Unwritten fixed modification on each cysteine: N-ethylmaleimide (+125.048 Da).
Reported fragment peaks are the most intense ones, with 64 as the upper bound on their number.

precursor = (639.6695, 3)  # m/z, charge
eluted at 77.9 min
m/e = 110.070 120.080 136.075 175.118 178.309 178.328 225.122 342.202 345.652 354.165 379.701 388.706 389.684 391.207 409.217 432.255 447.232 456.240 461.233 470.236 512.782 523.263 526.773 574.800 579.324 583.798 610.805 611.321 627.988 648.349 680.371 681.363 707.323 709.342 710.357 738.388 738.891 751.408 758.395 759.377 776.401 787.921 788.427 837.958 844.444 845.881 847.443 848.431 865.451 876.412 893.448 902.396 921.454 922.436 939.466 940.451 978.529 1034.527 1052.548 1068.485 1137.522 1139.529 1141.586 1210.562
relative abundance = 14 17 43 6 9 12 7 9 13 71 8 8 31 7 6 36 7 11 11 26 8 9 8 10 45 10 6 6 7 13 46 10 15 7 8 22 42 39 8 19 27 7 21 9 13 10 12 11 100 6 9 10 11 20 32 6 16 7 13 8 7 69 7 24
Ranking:
1. QTPHLAQYLNATFGLSR	0.99
Modifications: none; Precursor error: -2.0 ppm; Intensity explained: 56%; Backbone bonds with an ion: 10 of 16; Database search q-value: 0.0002; Neutral mass: 1915.987 Da; Order not shown by the fragments: Q1-T2, P3-A6, G14-S16
Explained peaks: 110.070 is imm. H, 120.080 is imm. F, 136.075 is imm. Y, 175.118 is y1, 379.701 is b7-H2O++, 388.706 is b7++, 432.255 is y4, 461.233 is b8-H2O++, 470.236 is b8++, 526.773 is b9++, 574.800 is b10-H2O++, 579.324 is y5, 583.798 is b10++, 610.805 is b11-NH3++, 648.349 is b6, 680.371 is y6, 710.357 is PHLAQY internal, 751.408 is y7, 758.395 is b7-H2O, 759.377 is b7-NH3, 776.401 is b7, 844.444 is y15++, 847.443 is y8-H2O, 848.431 is y8-NH3, 865.451 is y8, 921.454 is b8-H2O, 922.436 is b8-NH3, 939.466 is b8, 978.529 is y9, 1052.548 is b9, 1141.586 is y10

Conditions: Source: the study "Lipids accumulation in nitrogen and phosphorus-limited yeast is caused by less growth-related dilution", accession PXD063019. Species listed for the study: Yarrowia lipolytica and Rhodotorula toruloides. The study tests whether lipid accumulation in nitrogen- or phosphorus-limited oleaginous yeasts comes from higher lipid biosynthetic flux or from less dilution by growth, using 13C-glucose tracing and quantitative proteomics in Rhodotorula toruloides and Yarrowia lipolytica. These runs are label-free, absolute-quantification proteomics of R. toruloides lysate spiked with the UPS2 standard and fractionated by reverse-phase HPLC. Digest: trypsin. Fragmented by HCD.